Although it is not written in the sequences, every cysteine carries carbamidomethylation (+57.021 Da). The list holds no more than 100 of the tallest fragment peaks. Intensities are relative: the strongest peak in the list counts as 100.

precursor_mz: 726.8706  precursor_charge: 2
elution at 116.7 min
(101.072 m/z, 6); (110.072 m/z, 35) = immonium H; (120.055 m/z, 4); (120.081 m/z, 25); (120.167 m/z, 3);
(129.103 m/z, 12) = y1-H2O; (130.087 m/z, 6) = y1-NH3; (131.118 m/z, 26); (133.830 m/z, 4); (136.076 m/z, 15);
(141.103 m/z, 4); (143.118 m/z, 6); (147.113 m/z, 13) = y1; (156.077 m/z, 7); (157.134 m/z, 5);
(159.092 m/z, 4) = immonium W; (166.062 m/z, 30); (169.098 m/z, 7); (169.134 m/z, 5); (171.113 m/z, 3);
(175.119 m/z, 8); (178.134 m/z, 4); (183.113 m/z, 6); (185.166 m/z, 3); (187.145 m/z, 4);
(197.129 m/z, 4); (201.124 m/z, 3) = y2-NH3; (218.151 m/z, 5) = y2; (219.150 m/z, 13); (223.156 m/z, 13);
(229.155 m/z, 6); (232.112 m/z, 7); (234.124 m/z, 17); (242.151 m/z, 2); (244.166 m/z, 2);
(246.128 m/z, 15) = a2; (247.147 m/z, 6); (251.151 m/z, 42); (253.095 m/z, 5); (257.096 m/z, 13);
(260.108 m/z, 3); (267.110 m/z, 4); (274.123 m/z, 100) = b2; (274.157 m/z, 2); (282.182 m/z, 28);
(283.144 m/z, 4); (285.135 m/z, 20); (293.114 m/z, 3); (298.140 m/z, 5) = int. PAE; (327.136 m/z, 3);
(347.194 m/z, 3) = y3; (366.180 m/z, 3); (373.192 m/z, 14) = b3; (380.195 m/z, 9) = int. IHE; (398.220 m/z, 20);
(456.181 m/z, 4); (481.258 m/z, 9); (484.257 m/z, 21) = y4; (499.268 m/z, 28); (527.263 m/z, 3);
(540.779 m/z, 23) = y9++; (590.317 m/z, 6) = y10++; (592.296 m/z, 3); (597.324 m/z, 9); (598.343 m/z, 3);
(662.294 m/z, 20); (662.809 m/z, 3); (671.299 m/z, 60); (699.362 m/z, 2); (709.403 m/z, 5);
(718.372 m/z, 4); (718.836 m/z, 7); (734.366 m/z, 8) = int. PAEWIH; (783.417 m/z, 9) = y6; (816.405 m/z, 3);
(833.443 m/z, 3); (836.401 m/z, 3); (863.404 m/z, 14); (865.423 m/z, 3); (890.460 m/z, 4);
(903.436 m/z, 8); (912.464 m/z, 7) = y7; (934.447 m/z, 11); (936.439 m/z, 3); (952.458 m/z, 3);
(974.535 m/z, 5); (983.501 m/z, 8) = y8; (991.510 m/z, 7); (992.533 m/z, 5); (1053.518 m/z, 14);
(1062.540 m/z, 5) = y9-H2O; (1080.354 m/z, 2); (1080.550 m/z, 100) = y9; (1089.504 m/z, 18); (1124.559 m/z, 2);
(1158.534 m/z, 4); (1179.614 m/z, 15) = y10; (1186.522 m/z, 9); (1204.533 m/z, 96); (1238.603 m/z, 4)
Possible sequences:
#1 LCVPAEWIHEAK [confident, 99%]
Modified residues: only the fixed ones
Molecular formula: C66H101N17O18S
Calculated monoisotopic mass: 1451.7231 Da
Backbone bonds with an ion: 9 of 11
Stretches of unproven order: L1-C2, W7-I8

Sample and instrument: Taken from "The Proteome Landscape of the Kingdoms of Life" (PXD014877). Sample conditions: organism: Gallus gallus; fraction: high-pH fraction 7. The protein sample was treated with trypsin for digestion. These are HCD spectra acquired on Q Exactive.